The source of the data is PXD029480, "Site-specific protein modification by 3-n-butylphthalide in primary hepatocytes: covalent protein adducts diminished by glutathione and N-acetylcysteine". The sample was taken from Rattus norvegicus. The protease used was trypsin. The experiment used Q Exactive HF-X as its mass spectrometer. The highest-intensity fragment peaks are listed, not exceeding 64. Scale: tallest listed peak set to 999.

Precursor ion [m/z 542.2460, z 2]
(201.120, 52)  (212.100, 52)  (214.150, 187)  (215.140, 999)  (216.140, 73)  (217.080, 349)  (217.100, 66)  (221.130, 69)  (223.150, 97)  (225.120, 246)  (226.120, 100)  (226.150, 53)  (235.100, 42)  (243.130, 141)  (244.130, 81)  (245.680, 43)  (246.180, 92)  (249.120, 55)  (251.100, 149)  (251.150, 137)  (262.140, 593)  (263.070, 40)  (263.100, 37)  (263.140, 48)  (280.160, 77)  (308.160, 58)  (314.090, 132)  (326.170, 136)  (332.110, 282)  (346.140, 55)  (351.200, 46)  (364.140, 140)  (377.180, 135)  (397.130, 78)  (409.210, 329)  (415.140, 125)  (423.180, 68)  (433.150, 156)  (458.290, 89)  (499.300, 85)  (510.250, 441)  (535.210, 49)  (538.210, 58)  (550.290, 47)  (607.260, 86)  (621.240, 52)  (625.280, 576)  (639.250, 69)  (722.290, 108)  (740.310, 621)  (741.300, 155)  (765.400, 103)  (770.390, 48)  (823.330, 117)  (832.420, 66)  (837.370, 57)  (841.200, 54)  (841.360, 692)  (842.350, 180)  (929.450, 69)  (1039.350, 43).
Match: ELTDDTFDK
Conf.: almost certain, 99%
Precursor error: +0.6 ppm
Bonds covered: 6 of 8
Protein match: Protein disulfide-isomerase A6 (Pdia6, Q63081)
Protein positions: 164-172
Fragment assignments: {"y2": 262.140, "y3": 409.210, "y4": 510.250, "y5": 625.280, "y6": 740.310, "y7": 841.360, "b2": 243.130, "y2-H2O": 244.130, "y6-H2O": 722.290, "b2-H2O": 225.120, "b3-H2O": 326.170, "a2": 215.140, "int(TD)": 217.080, "int(TDD)": 332.110}